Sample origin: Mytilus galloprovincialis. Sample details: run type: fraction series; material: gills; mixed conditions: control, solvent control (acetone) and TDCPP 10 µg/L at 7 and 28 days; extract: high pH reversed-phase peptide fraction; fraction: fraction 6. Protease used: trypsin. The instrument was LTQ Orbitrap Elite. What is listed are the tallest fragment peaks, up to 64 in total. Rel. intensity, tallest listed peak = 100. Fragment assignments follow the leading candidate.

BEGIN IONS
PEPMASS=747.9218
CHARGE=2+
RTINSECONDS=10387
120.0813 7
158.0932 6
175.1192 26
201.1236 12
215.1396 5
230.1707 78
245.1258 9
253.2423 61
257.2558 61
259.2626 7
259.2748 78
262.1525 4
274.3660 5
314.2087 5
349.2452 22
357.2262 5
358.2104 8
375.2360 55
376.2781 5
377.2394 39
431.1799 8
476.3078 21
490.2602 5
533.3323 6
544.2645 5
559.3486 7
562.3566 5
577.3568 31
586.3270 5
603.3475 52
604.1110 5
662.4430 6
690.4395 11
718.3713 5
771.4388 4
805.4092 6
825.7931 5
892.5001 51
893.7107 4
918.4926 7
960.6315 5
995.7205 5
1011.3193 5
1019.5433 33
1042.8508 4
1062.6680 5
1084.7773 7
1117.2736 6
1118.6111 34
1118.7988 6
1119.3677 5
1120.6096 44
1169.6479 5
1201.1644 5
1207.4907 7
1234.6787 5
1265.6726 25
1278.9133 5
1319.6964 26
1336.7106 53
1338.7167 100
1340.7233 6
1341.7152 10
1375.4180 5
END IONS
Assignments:
175.1192	y1
262.1525	y2
375.2360	y3
490.2602	y4
603.3475	y5
718.3713	y6
805.4092	y7
918.4926	y8
1019.5433	y9
1118.6111	y10
377.2394	b1
476.3078	b2
577.3568	b3
690.4395	b4
892.5001	b6
1120.6096	b8
158.0932	y1-NH3
245.1258	y2-NH3
357.2262	y3-H2O
358.2104	y3-NH3
586.3270	y5-NH3
559.3486	b3-H2O
349.2452	a1
662.4430	a4
201.1236	int VT
215.1396	int TL
314.2087	int VTL
431.1799	int SDLD
120.0813	imm(F)
230.1707	whole tag
Ranked matches:
1. [TMT6plex]-FVTLSDLDLSR (0.99)
PTMs: a TMT 6/10/11-plex tag on the N-terminus; Formula: C64[13C]4H112N15[15N]O21; Precursor mass error: -0.1 ppm; Explained intensity: 52%; Cleavages seen: 10 of 10; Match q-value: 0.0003; Protein match: SAM domain-containing protein (MGAL_10B024937, A0A8B6DPV0); Residues: 45-55; Taxon: Mytilus galloprovincialis; Neutral mass: 1493.829 Da; Residues the ladder does not order: none